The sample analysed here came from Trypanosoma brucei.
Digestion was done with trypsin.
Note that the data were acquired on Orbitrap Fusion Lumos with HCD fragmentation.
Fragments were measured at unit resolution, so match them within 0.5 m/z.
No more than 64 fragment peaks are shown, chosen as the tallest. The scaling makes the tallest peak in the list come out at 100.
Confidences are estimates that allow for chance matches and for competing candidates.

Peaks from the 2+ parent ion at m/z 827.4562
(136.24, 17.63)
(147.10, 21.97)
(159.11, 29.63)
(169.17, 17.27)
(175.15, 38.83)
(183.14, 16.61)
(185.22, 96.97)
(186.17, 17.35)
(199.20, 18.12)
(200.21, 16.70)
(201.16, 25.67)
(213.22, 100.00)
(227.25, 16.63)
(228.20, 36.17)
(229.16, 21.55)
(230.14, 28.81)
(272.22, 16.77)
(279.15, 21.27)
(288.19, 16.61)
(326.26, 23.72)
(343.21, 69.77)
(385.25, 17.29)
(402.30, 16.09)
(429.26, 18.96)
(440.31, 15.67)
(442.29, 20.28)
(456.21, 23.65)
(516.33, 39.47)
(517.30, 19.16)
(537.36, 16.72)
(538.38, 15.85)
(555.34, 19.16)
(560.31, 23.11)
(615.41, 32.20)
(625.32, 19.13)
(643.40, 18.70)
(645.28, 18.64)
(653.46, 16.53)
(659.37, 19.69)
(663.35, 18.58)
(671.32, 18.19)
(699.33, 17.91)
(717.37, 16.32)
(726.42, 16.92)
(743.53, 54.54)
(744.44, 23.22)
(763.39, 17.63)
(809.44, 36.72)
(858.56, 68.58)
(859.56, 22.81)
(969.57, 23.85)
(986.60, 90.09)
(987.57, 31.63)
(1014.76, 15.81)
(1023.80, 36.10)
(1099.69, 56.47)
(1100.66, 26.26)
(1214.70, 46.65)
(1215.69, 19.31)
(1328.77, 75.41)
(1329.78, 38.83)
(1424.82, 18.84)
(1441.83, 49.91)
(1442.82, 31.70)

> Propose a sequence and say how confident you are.
VIINDLQDQVNNLR [very strong]

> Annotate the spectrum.
175.15 (y1), 185.22 (a2), 213.22 (b2), 288.19 (y2), 326.26 (b3), 385.25 (y3-NH3), 402.30 (y3), 440.31 (b4), 516.33 (y4), 537.36 (b5-H2O), 555.34 (b5), 615.41 (y5), 726.42 (y6-NH3), 743.53 (y6), 744.44 (y6 isotope), 858.56 (y7), 859.56 (y7 isotope), 969.57 (y8-NH3), 986.60 (y8), 987.57 (y8 isotope), 1099.69 (y9), 1100.66 (y9 isotope), 1214.70 (y10), 1215.69 (y10 isotope), 1328.77 (y11), 1329.78 (y11 isotope), 1424.82 (y12-NH3), 1441.83 (y12), 1442.82 (y12 isotope)

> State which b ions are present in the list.
b2, b3, b4 and b5.